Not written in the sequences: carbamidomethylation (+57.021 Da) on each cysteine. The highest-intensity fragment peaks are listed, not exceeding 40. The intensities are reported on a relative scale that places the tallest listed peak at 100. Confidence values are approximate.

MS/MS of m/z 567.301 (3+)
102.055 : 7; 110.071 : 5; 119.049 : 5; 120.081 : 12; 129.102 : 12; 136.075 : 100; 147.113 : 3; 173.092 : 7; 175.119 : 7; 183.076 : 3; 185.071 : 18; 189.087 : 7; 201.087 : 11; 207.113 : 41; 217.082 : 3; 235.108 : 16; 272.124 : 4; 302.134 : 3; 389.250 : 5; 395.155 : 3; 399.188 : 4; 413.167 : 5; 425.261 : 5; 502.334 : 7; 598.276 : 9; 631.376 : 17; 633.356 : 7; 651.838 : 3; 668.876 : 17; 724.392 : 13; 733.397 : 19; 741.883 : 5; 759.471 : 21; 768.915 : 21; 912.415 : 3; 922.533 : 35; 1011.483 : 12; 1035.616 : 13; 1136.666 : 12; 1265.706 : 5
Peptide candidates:
* YAEAETLYKEILTR, confident
Elemental formula: C77H122N18O25
Calculated mass: 1698.8829 Da
Matched intensity: 77%
Cleavages seen: 12 of 13
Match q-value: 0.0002
From protein: Kinesin light chain 4 (KLC4, Q9NSK0)
Protein positions: 395-408
Taxon: Homo sapiens
Fragment ions:
y1 175.12
y3 389.25
y4 502.33
y5 631.38
y6 759.47
y7 922.53
y8 1035.62
y9 1136.67
y10 1265.71
y10^2+ 633.36
y11^2+ 668.88
y12^2+ 733.40
y13^2+ 768.92
b2 235.11
y12-18^2+ 724.39
a2 207.11
int. AE-28 173.09
int. AE-18 183.08
int. AE 201.09
int. AEA 272.12
int. AET 302.13
Imm-E 102.06
Imm-Y 136.08

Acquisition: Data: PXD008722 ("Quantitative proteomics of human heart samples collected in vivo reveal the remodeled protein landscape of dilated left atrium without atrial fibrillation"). Species sampled: Homo sapiens. Sample details: material: right atrium biopsy; clinical group: mitral valve regurgitation; fraction: 9. Peptides were generated by digestion with trypsin. Mass spectrometer Q Exactive, fragmentation HCD.